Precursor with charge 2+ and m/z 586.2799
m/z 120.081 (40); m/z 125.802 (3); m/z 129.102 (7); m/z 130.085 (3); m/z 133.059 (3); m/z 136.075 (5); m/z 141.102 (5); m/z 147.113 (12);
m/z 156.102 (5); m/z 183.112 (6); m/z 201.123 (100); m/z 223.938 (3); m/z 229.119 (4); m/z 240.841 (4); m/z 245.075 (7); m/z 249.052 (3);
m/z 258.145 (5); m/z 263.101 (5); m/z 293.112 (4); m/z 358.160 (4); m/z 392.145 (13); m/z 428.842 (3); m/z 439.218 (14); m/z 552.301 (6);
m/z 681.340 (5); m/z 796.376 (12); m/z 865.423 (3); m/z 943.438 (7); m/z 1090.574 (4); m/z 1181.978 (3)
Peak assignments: 120.081 immonium F, 129.102 y1-H2O, 130.085 y1-NH3, 136.075 immonium Y, 147.113 y1, 201.123 a2, 229.119 b2, 245.075 int(DE), 258.145 y2-H2O, 263.101 int(FD), 293.112 int(YE), 358.160 int(DEI), 392.145 int(FDE), 439.218 y3, 552.301 y4, 681.340 y5, 796.376 y6, 943.438 y7
Match: DIFDEIYEK - 0.99
Modifications: none | Formula: C54H78N10O19 | Calculated mass: 1170.5445 Da | Explained intensity: 85% | Backbone bonds with an ion: 6 of 8 | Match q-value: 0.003 | Protein: Isocitrate dehydrogenase [NADP] (PF3D7_1345700, Q8I6T2) | Organism: Plasmodium falciparum | Neutral mass: 1170.545 Da

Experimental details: Organism of origin: Plasmodium falciparum 3D7. Trophozoite-infected RBCs lysed in 1% Triton X-100; GFP-Trap pull-down; on-bead elution with formic acid/trifluoroethanol, TCEP reduction, trypsin digestion; ESI LC-MS/MS on Q Exactive HF. Recorded for this sample: material: infected red blood cells, mid-trophozoite stage; genotype: PTP7-GFP endogenous tag; treatment: GFP-Trap pull-down of PTP7-GFP; time: mid-trophozoite stage; medium: RPMI 1640 with human serum and AlbuMAX II, human red blood cells; extract: co-immunoprecipitation eluate (GFP-Trap). The digest was prepared with trypsin. The spectra were recorded on Q Exactive HF.